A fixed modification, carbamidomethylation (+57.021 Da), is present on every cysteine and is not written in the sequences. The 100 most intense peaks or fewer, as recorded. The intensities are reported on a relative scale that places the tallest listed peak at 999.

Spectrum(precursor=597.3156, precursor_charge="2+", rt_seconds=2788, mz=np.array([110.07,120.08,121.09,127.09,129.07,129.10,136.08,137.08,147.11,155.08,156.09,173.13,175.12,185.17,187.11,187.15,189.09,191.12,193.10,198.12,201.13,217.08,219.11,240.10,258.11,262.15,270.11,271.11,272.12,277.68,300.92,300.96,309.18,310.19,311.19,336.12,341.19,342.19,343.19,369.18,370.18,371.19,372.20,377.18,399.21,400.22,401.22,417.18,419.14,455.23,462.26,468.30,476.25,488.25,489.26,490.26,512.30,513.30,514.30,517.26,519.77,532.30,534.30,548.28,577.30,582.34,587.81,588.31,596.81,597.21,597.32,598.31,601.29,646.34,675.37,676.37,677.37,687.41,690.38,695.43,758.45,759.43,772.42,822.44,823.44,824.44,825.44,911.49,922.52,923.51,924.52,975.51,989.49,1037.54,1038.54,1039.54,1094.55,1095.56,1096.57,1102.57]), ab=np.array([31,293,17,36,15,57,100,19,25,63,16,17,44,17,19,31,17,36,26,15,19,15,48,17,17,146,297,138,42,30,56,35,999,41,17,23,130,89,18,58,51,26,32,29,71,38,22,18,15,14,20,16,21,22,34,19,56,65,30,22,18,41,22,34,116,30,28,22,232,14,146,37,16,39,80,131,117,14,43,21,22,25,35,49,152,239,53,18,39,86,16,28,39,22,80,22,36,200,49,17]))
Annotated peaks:
immonium F	120.08
immonium F isotope	121.09
y1	175.12
a2	191.12
b2	219.11
b4-H2O	417.18
y4-CH4SO	468.30
y8++	488.25
y4	532.30
b5	548.28
y5-CH4SO	582.34
y5	646.34
y6-CH4SO	695.43
y6	759.43
y8	975.51
Putative IDs:
1. FATDINPLM(+15.99)R (0.90)
Matched intensity: 12%
Bonds covered: 5 of 9
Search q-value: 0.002
Protein: 3'-5' exonuclease DinG (dinG, A0AAW9K8G3)
Position in protein: 45-54
Measured neutral mass: 1192.617 Da

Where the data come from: Sample conditions: material: bacterial cells; medium: meat simulation medium; time: exponential growth phase. enzyme=trypsin. The measurements used Q Exactive HF-X as the mass spectrometer and HCD for fragmentation.